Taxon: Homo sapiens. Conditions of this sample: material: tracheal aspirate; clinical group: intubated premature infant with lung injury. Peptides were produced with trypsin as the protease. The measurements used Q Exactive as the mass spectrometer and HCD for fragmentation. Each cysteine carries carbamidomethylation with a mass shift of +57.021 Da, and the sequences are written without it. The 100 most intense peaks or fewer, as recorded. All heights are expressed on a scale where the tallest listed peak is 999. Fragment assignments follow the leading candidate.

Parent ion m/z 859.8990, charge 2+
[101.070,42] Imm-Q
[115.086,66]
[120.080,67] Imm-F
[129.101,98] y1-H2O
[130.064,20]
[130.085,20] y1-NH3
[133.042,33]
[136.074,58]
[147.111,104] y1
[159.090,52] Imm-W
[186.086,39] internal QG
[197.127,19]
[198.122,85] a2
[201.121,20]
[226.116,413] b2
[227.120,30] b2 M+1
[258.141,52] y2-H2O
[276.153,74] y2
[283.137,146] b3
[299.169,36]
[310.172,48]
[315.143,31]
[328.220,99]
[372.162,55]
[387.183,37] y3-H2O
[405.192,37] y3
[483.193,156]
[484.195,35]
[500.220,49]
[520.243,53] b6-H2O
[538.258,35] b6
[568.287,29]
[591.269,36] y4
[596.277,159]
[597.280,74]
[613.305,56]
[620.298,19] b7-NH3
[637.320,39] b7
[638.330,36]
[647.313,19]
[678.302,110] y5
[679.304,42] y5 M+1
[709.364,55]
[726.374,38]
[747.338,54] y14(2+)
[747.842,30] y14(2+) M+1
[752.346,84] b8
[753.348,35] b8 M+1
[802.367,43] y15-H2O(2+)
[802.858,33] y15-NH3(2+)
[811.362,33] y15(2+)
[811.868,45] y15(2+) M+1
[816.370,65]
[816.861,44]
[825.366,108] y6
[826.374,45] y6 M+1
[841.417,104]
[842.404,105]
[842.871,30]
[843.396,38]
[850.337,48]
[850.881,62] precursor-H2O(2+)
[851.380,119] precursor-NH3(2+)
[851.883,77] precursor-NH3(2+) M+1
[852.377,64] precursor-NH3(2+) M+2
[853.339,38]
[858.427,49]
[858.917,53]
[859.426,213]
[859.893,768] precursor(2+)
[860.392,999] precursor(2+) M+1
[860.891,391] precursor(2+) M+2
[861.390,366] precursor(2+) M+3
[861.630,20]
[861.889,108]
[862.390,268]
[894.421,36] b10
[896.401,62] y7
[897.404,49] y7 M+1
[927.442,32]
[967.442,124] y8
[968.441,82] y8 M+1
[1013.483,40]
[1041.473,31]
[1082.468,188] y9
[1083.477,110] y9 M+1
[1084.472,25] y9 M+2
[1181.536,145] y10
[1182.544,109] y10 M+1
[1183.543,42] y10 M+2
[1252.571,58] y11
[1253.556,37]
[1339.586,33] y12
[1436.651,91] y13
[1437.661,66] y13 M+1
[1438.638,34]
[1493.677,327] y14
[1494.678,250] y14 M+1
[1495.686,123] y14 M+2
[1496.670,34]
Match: PQGPSAVDAAFSWEEK - confident, 99%
Mods: none
Theoretical neutral mass: 1717.7948 Da
Explained intensity: 73%
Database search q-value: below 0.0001
Source protein: Hemopexin (HPX, P02790)
Location: 302-317
Organism: Homo sapiens
Observed mass: 1717.783 Da
Residues the ladder does not order: none